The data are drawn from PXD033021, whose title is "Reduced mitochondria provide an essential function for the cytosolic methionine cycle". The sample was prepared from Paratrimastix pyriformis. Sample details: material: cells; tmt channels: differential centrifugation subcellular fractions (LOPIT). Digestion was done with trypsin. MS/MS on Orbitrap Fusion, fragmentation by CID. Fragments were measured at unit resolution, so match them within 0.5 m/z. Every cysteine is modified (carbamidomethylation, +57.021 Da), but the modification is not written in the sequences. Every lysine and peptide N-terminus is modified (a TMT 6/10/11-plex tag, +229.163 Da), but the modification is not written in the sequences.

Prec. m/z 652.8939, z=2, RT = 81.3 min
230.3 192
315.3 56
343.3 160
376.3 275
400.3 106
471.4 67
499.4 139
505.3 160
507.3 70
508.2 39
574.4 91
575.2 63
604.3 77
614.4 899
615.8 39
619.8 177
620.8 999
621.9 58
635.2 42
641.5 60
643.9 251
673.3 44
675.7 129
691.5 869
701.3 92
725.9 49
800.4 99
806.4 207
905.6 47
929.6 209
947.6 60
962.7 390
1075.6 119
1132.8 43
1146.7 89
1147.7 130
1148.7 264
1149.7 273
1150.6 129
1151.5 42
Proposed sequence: LGVDSVEK
Match confidence: 0.99
Modifications: only the fixed ones
Molecular formula: C52[13C]8H103N11[15N]2O18
Precursor error: -1.6 ppm
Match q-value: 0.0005
Source protein: Defective in cullin neddylation protein (PAPYR_8593, A0ABQ8UFR0)
Peak identities: 315.3: a1, 343.3: b1, 376.3: y1, 400.3: b2, 471.4: a3, 499.4: b3, 505.3: y2, 604.3: y3, 614.4: b4, 643.9: precursor-H2O++, 691.5: y4, 701.3: b5, 800.4: b6, 806.4: y5, 905.6: y6, 929.6: b7, 962.7: y7